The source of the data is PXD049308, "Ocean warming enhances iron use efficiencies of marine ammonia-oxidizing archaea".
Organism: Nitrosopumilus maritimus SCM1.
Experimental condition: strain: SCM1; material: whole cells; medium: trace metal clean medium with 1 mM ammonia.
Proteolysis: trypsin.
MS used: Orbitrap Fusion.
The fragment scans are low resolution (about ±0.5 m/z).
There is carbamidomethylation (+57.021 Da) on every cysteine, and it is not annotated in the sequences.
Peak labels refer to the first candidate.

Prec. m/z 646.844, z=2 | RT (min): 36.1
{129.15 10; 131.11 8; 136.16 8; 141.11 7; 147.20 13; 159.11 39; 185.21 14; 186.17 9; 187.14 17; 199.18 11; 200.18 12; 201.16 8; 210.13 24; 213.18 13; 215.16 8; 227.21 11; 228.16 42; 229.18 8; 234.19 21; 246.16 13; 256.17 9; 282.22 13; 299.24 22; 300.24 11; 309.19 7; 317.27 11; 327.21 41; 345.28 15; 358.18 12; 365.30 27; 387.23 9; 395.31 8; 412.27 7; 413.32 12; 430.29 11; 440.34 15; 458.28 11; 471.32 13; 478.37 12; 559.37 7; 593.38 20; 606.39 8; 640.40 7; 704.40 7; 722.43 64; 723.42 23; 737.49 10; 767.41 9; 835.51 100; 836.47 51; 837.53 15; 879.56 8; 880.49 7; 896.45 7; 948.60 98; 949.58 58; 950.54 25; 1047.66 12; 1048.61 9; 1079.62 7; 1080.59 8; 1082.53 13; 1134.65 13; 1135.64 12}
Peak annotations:
129.15: y1-H2O
131.11: a2
141.11: b2-H2O
147.20: y1
159.11: b2
228.16: b3-H2O
234.19: y2
246.16: b3
317.27: a4
327.21: b4-H2O
345.28: b4
365.30: y3
430.29: a5
440.34: b5-H2O
458.28: b5
478.37: y4
593.38: y5
704.40: y6-H2O
722.43: y6
723.42: y6 isotope
835.51: y7
836.47: y7 isotope
948.60: y8
949.58: y8 isotope
1047.66: y9
1048.61: y9 isotope
1134.65: y10
1135.64: y10 isotope
Assignment: ASSVLIEDIMSK (confident)
Mods: none; Molecular formula: C55H97N13O20S; Monoisotopic mass: 1291.6694 Da; Matched intensity: 66%; Bond coverage: 10 of 11; From protein: Signal transduction protein with CBS domains (Nmar_0778, A9A5G3); Organism: Nitrosopumilus maritimus; Observed mass: 1291.673 Da